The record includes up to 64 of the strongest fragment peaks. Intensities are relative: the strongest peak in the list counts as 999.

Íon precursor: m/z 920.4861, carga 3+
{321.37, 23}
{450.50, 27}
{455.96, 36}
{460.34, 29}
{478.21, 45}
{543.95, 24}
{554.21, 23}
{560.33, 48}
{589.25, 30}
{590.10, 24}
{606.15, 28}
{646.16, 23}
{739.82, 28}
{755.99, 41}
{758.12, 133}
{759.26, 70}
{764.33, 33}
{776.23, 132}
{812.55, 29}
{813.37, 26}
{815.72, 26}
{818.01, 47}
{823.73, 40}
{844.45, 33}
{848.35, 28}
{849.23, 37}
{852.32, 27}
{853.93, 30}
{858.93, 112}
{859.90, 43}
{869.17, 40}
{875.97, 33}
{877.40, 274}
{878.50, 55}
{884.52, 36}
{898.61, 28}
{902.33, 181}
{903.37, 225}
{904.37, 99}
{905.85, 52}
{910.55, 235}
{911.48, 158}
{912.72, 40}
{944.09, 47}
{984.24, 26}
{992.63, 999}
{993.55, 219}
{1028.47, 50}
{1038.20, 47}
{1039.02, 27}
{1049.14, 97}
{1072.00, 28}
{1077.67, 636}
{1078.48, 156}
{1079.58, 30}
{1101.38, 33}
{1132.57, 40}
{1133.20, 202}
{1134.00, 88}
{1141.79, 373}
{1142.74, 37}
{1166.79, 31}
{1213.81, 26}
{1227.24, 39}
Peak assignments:
560.33 y6
910.55 y10
858.93 y19(2+)
944.09 y21(2+)
992.63 y22(2+)
1049.14 y23(2+)
1077.67 y24(2+)
1141.79 y25(2+)
478.21 b5
606.15 b6
776.23 b8
739.82 b16(2+)
902.33 a10
911.48 y10+i
Ranking:
- GYSGLQGLPGLAGLHGDQGAPGPVGPAGPR(+6.02), 0.90
Elemental formula: C115[13C]6H189N37O37
Theoretical neutral mass: 2758.4246 Da
Intensity explained: 52%
Cleavages seen: 9 of 29
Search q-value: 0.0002
Source protein: Collagen alpha-2(I) chain (Col1a2, Q01149)
Residues: 1030-1059
Protein's organism: Mus musculus
Residues whose order the peaks leave open: G1-L5, G10-L11, A12-G16, D17-A20, P21-V24, G25-R30

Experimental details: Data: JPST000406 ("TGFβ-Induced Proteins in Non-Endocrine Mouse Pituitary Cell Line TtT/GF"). The biological source of the sample is Mus musculus. Sample conditions: strain: TtT/GF; material: cultured cells; silac mix: vehicle (light) and SB431542 TGFβ receptor I inhibitor (heavy); fraction: fraction 16. Digestion of the proteins employed trypsin. Instrument | LTQ Orbitrap. Fragment tolerance: 0.5 m/z.